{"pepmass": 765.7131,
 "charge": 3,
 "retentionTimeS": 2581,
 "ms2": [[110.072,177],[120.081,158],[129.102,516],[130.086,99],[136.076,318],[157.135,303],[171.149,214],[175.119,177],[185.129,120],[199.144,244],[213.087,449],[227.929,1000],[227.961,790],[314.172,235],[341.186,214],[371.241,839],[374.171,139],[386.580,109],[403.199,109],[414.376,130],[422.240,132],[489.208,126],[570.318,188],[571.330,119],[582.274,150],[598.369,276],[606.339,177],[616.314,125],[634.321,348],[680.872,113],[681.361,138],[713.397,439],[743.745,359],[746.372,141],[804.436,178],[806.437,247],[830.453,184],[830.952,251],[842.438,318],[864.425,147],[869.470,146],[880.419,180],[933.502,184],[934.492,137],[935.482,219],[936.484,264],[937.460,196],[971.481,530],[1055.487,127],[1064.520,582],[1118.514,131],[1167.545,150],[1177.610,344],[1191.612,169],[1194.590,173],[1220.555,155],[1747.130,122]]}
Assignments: 110.072 = immonium H, 157.135 = a2, 175.119 = y1, 185.129 = b2, 314.172 = b3, 371.241 = y3, 598.369 = y5, 713.397 = y6, 806.437 = b7, 842.438 = y7, 935.482 = b8, 971.481 = y8, 1064.520 = b9, 1118.514 = y9, 1177.610 = b10
ID: ALEILHEEELM(+15.99)EEDNIPVR, 99%
Formula: C98H159N25O36S
Monoisotopic mass: 2294.1100 Da
Mass error: +3.2 ppm
Bonds covered: 12 of 18
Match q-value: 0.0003
Measured neutral mass: 2294.117 Da
Order not fixed by the main ion series: A1-L2, I4-E7, N15-I16, P17-V18

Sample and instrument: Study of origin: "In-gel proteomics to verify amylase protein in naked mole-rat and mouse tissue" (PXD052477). Species in the dataset: Mus musculus and Heterocephalus glaber. The sample: extract: in-gel tryptic digest. The digestion used trypsin. These are HCD spectra acquired on Orbitrap Exploris 480.